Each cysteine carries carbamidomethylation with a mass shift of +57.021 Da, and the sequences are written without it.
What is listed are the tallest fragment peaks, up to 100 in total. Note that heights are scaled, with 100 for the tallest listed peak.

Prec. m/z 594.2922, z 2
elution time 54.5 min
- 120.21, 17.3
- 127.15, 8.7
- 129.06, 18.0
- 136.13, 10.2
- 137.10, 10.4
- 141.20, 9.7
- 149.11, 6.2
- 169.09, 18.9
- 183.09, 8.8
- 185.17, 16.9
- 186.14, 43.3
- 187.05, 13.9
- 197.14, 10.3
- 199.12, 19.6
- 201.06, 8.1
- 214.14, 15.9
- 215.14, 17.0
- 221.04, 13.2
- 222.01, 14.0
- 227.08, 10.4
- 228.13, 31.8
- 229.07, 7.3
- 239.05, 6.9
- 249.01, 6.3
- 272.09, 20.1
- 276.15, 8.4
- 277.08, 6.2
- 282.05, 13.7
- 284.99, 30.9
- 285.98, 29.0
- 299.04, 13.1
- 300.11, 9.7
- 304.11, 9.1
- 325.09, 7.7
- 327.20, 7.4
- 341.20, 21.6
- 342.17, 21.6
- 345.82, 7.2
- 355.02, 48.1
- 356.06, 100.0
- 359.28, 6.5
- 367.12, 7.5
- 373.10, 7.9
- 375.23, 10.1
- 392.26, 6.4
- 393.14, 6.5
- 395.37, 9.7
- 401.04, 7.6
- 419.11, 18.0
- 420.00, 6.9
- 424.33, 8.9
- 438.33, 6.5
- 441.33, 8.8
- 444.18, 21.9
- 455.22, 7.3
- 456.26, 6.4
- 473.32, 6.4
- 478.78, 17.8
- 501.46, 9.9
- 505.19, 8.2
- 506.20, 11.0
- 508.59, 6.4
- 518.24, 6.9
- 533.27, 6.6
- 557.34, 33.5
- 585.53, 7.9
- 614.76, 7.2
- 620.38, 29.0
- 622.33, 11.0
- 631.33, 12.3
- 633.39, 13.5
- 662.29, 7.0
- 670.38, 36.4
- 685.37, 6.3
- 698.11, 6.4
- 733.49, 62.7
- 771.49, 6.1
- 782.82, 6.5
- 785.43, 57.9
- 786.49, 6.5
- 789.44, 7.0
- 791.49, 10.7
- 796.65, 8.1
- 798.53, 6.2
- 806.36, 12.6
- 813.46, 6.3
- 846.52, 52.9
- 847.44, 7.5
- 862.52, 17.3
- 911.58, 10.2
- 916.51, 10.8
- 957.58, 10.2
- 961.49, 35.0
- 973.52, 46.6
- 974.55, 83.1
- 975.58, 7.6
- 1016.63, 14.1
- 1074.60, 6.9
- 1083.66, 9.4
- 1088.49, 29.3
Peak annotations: {"y1+ +R(+10.01)": 185.17, "y3+ +CV": 444.18, "y4+ +L": 557.34, "y5+ +I": 670.38, "y6+ +D": 785.43, "y7+ +M": 916.51, "y8+ +G": 973.52, "y9+ +D": 1088.49, "b2+ +VD": 215.14, "b3+ +G": 272.09, "b5+ +MD": 518.24, "b6+ +I": 631.33, "b2-H2O+": 197.14, "a4+": 375.23, "y6+ iso1": 786.49}
Leading candidate: VDGMDILCVR(+10.01) (0.99)
Elemental formula: C42[13C]6H84N10[15N]4O16S2
Error: -1.3 ppm
Share of listed intensity explained: 21%
Bonds covered: 8 of 9
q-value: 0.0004
Observed mass: 1186.570 Da
Residues the ladder does not order: C8-V9

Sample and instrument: Organism: Homo sapiens. Sample details: strain: HEK293 Flp-In T-REx; material: whole cell lysate; medium: SILAC DMEM high glucose with 10% dialyzed FBS; time: 72 h after siRNA transfection; silac mix: TRABD siRNA versus non-targeting siRNA. Digest: trypsin. Recorded with HCD fragmentation (instrument: Orbitrap Ascend). Fragment m/z values are accurate only to about 0.5.